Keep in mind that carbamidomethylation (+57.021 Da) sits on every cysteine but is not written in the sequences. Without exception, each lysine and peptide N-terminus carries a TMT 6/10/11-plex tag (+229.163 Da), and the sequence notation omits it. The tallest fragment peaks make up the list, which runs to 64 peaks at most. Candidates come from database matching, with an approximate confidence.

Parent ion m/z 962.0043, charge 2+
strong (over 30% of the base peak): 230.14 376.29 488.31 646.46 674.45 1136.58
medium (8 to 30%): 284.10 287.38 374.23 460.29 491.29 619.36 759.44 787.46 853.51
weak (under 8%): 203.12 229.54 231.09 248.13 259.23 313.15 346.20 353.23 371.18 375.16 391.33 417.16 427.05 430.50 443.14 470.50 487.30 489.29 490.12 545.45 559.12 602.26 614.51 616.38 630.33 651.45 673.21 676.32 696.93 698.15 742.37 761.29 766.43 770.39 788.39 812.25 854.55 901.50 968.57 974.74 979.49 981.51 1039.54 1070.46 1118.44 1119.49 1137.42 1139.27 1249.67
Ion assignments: 376.29: y1 +K; 491.29: y2 +D; 619.36: y3 +Q; 766.43: y4 +F; 853.51: y5 +S; 968.57: y6 +D; 1039.54: y7 +A; 1136.58: y8 +P; 1249.67: y9 +I; 287.38: b1 +G; 374.23: b2 +S; 488.31: b3 +N; 674.45: b4 +W; 787.46: b5 +I; 1070.46: b8 +PAD; 602.26: y3-NH3; 1119.49: y8-NH3; 770.39: b5-NH3; 259.23: a1; 346.20: a2; 460.29: a3; 646.46: a4; 759.44: a5; 375.16: b2 iso1; 489.29: b3 iso1; 788.39: b5 iso1; 854.55: y5 iso1; 1137.42: y8 iso1
Putative peptide: GSNWIPADSFQDK, confident
Mods: only the fixed ones | Formula: C81[13C]8H133N19[15N]2O26 | Theoretical neutral mass: 1921.9940 Da | Precursor mass error: +0.0 ppm | Backbone bonds with an ion: 12 of 12 | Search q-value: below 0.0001 | Measured neutral mass: 1921.994 Da | Stretches of unproven order: none

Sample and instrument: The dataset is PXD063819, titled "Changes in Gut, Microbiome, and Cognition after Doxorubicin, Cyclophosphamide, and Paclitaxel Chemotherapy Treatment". Sample species: Mus musculus. enzyme=trypsin. Instrument for these spectra: Orbitrap Eclipse. Low-resolution MS/MS; allow 0.5 m/z on fragment masses.